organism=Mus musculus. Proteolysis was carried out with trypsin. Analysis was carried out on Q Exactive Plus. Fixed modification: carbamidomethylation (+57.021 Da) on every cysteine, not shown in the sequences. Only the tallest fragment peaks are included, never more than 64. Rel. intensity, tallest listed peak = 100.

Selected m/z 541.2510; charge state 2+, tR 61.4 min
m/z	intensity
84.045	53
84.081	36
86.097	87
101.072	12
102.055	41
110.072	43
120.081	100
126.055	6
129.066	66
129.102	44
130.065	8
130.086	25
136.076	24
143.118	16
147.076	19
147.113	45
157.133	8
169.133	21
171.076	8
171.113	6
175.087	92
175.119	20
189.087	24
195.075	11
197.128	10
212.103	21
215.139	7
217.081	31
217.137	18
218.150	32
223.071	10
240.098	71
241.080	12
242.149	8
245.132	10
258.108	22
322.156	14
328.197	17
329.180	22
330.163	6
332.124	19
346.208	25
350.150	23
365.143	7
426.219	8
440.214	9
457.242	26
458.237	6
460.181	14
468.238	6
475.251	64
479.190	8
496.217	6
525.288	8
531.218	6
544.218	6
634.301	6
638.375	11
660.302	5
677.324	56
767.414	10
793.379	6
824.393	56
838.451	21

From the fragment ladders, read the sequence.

The uncharged mass of the precursor at m/z 541.2510 (2+) is 1080.487 Da.

y series, read from the C-terminus, starting from water plus a proton (19.018):
y1 147.113: +128.095 = K
y2 218.150: +71.037 = A
y3 346.208: +128.058 = Q
y4 475.251: +129.043 = E
y(n) 677.324: +202.073 = a mass that would fit A + M, or D + S
y(n) 824.393: +147.069 = F
From the final y ion to the full peptide (MH+): 257.10 = a mass that would fit A + W, or C(+57.02) + P, or E + Q

Partial sequence: <gap 257.10>F<gap 202.073>EQAK.

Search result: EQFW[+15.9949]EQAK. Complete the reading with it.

EQ accounts for the 257.10 gap (calc. 257.101).
W[+15.9949] accounts for the 202.073 gap (calc. 202.074).
Its calculated mass is 1080.488 Da, and the precursor gives 1080.487.

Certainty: very likely
Marked peaks: y1 at 147.113 | y2 at 218.150 | y3 at 346.208 | y4 at 475.251 | y5 at 677.324 | y6 at 824.393 | b2 at 258.108 | y1-H2O at 129.102 | y1-NH3 at 130.086 | y3-H2O at 328.197 | y3-NH3 at 329.180 | y4-H2O at 457.242 | y5-NH3 at 660.302 | y5-H2O^2 at 330.163 | b2-H2O at 240.098 | b2-NH3 at 241.080 | a1 at 102.055 | internal-W[+15.9949]EQ at 460.181 | internal-FW[+15.9949]E at 479.190 | internal-W[+15.9949]EQA at 531.218 | Imm-E-H2O at 84.045 | Imm-K-NH3 at 84.081 | Imm-Q at 101.072 | Imm-F at 120.081